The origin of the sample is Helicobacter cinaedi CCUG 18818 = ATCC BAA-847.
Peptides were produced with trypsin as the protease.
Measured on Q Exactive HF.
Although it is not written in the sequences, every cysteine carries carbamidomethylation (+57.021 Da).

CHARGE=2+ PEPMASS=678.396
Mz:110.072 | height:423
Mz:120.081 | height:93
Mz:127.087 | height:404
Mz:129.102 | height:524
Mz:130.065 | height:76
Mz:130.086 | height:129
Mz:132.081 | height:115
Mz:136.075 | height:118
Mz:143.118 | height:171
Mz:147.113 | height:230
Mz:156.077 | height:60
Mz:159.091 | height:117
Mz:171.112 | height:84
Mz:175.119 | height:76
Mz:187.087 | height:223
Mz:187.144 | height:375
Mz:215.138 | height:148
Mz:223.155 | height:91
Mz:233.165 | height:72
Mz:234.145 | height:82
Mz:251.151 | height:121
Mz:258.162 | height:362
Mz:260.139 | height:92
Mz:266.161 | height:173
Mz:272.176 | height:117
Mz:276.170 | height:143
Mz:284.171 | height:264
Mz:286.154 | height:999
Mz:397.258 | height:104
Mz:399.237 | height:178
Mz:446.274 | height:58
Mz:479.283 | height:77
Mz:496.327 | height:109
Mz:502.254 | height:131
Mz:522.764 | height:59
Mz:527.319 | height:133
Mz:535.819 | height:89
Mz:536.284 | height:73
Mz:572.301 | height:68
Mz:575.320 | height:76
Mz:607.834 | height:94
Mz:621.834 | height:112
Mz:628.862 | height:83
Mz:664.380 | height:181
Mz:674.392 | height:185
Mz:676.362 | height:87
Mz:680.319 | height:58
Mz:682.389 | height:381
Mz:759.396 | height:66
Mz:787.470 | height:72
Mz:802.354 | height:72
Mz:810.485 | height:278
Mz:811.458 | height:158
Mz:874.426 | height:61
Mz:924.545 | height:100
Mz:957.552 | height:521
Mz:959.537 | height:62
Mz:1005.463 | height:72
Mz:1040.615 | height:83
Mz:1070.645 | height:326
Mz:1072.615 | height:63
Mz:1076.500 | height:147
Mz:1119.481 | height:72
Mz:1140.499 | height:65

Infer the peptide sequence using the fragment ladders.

The 2+ precursor at m/z 678.396 corresponds to a neutral mass of 1354.777 Da.

y ladder (C-terminus first), start = water + proton (19.018):
y1 147.113: +128.095 = K
y2 284.171: +137.058 = H
y3 397.258: +113.087 = L/I
y4 496.327: +99.069 = V
y 682.389: +186.062 = perhaps W, or A + D, or E + G (order unknown)
y 810.485: +128.096 = K
y 957.552: +147.067 = F
y 1070.645: +113.093 = L/I
Gap from the last y ion to MH+: 285.14 = perhaps E + R, or V + W (order unknown)

For the b series, read from the N-terminus and start from a proton (1.007):
b2 286.154: +285.147 = perhaps E + R, or V + W (order unknown)
b3 399.237: +113.083 = L/I
b5 674.392: +275.155 = perhaps F + K (order unknown)
b 959.537: +285.145 = perhaps E + R, or V + W (order unknown)
b 1072.615: +113.078 = L/I
Remaining mass between the last b ion and MH+ - H2O: 265.16 = perhaps H + K (order unknown)

Together the steps give [285.147 Da]LFK[186.062 Da]VLHK, with each open stretch written as its mass. Read L as L or I.

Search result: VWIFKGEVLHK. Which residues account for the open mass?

The gap of 285.147 is VW, calculated 285.148.
The gap of 186.062 is GE, calculated 186.064.
Calculated mass 1354.776 Da; observed 1354.777 Da.

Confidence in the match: 99%
Peak identities: 147.11 y1; 284.17 y2; 397.26 y3; 496.33 y4; 682.39 y6; 810.49 y7; 957.55 y8; 479.28 y8^2; 1070.65 y9; 535.82 y9^2; 628.86 y10^2; 286.15 b2; 399.24 b3; 674.39 b5; 959.54 b8; 1072.62 b9; 129.10 y1-H2O; 130.09 y1-NH3; 266.16 y2-H2O; 664.38 y6-H2O; 258.16 a2; 223.16 int. LH-CO; 251.15 int. LH; 276.17 int. FK; 446.27 int. IFKG; 110.07 imm H; 120.08 imm F; 159.09 imm W